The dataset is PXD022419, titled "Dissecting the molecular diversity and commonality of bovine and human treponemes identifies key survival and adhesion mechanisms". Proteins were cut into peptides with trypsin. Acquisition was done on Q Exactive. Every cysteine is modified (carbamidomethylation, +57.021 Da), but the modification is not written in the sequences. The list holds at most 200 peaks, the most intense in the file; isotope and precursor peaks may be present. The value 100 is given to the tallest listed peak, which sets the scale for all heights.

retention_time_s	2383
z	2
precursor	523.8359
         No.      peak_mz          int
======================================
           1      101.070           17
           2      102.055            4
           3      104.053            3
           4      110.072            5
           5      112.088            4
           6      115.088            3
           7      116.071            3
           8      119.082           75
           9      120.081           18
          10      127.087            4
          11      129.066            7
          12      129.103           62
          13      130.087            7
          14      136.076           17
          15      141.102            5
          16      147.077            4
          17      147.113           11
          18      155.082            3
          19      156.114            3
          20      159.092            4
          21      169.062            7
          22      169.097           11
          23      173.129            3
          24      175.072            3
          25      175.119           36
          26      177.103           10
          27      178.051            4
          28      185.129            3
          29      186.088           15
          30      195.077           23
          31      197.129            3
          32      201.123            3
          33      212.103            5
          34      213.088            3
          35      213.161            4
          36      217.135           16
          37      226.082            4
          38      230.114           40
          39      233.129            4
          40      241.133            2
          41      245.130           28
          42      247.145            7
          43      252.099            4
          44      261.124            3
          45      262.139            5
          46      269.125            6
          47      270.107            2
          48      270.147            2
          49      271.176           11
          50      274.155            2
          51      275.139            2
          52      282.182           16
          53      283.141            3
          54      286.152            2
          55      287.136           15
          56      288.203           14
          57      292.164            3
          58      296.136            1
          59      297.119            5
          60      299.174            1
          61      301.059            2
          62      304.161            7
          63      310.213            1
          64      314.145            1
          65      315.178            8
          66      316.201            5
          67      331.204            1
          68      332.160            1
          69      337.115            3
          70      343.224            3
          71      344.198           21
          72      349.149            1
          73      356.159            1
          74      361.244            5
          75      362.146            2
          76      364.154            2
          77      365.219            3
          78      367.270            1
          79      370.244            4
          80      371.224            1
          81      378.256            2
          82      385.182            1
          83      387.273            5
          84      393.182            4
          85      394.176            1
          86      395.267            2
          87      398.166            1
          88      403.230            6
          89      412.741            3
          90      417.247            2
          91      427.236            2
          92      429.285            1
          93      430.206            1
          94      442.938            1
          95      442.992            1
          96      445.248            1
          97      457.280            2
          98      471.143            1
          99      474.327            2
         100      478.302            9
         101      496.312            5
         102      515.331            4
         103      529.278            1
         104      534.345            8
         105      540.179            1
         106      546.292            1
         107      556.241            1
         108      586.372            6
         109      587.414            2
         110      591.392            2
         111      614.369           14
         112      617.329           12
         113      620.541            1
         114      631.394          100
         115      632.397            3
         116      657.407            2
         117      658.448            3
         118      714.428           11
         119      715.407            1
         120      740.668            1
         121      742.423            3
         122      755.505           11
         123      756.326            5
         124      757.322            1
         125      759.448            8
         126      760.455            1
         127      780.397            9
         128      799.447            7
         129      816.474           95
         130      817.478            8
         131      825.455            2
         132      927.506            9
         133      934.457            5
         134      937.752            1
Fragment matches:
y1 +K: 147.11
y3 +TI: 361.24
y4 +I: 474.33
y5 +I: 587.41
y6 +A: 658.45
y7 +P: 755.51
y7²⁺: 378.26
b2 +KY: 292.16
y1-H2O: 129.10
y1-NH3: 130.09
b2-H2O: 274.16
b2-NH3: 275.14
imm(Y): 136.08
Top candidate: KYPAIITIK, fairly confident
Mods: none; Formula: C51H87N11O12; Calculated monoisotopic mass: 1045.6536 Da; Intensity explained: 12%; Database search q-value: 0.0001; Protein: 2-aminoethylphosphonate--pyruvate transaminase (FUT82_08635, A0A0B7GPP9); Protein positions: 68-76; Precursor neutral mass: 1045.657 Da; Order not fixed by the main ion series: K1-Y2, T7-I8
Looks chimeric with: TQGQPFVLR, 2+, precursor 523.30. Ions: y1 175.12, b2 230.11, b3 287.14, y2 288.20, y3 387.27, y5 631.39, y6 759.45, y7 816.47